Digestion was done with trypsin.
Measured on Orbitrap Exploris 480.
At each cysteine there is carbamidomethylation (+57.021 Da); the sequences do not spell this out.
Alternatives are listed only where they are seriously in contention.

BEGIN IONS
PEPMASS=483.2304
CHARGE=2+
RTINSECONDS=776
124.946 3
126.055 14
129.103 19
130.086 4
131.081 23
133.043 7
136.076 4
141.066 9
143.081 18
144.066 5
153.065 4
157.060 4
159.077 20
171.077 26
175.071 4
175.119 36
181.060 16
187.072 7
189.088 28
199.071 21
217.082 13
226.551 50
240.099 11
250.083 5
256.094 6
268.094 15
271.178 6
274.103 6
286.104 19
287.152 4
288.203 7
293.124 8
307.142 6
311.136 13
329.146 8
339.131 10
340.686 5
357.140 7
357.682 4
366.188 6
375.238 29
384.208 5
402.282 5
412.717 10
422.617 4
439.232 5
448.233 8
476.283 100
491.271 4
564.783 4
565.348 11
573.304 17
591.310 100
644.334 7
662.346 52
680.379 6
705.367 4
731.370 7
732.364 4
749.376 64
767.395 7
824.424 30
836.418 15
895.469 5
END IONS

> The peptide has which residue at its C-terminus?
Arginine, symbol R.

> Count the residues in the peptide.
It has 9 residues.

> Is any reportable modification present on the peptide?
No, none.

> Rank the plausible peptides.
ESSADTSLR [0.99]

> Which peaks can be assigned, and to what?
476.283: y4, 591.310: y5, 749.376: y7, 662.346: y6, 175.119: y1, 375.238: y3, 189.088: a2, 131.081: SA-CO internal, 199.071: b2-H2O, 159.077: SA internal, 286.104: b3-H2O, 573.304: y5-H2O, 836.418: y8, 217.082: b2, 141.066: SA-H2O internal, 731.370: y7-H2O, 187.072: AD internal, 644.334: y6-H2O, 288.203: y2, 357.140: b4-H2O, 366.188: y7-H2O^2, 271.178: y2-NH3, 256.094: SAD-H2O internal, 274.103: SAD internal, 157.060: SS-H2O internal, 175.071: SS internal, 287.152: y5-H2O^2

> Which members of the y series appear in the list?
y1, y2, y3, y4, y5, y6, y7 and y8.

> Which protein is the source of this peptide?
G-protein beta subunit (DAEQUDRAFT_685327, A0A165T4Z8, Daedalea quercina), residues 32 to 40.